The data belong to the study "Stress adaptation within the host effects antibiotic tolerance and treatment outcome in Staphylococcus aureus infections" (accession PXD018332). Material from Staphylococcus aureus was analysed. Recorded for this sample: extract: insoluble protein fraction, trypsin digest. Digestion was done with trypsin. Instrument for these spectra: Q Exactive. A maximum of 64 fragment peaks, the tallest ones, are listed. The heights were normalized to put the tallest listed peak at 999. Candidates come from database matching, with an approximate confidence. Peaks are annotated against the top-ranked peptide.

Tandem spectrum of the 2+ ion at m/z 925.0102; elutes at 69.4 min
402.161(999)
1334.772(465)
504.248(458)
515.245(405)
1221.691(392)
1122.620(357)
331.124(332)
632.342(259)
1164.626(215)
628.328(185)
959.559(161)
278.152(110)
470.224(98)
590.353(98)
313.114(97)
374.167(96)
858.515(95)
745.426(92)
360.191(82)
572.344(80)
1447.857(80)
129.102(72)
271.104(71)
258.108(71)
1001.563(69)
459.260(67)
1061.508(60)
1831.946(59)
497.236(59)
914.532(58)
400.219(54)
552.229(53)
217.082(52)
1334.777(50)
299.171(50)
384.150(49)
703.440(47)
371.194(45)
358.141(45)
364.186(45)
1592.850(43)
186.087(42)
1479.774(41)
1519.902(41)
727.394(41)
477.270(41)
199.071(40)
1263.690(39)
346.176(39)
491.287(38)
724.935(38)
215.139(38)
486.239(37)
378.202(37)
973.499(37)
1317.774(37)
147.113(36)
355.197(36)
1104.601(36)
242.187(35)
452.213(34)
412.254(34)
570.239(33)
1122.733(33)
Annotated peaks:
ion	m/z
y1	147.113
y2	278.152
y4	504.248
y5	632.342
y6	745.426
y7	858.515
y8	959.559
y9	1122.620
y10	1221.691
y11	1334.777
y12	1447.857
b2	217.082
b3	331.124
b4	402.161
b5	515.245
b6	628.328
b7	727.394
b10	1104.601
y1-18	129.102
y4-18	486.239
b2-18	199.071
b3-18	313.114
b4-18	384.150
b5-18	497.236
b9-18	973.499
a4	374.167
int NA	186.087
int TL	215.139
int IK	242.187
int NAI	299.171
int VYT-18	346.176
int KPE	355.197
int PEM	358.141
int YTL-18	360.191
int VYT	364.186
int YTL	378.202
int TNAI	400.219
int NAII	412.254
int IVYT	477.270
int YTLI	491.287
Call: DTNAIIVYTLIKPEMK, 99%
Modified residues: none
Calculated mass: 1848.0067 Da
Share of listed intensity explained: 73%
Bonds covered: 13 of 15
Observed mass: 1848.006 Da
Order taken from the database: D1-T2, P13-E14
Apparently also in the isolation window: QEIDTVYSGDIAAAVGLK [z=2] - b2 258.108, b3 371.194, y10 914.532, y11 1001.563, y12 1164.626, y13 1263.690, y15 1479.774, y16 1592.850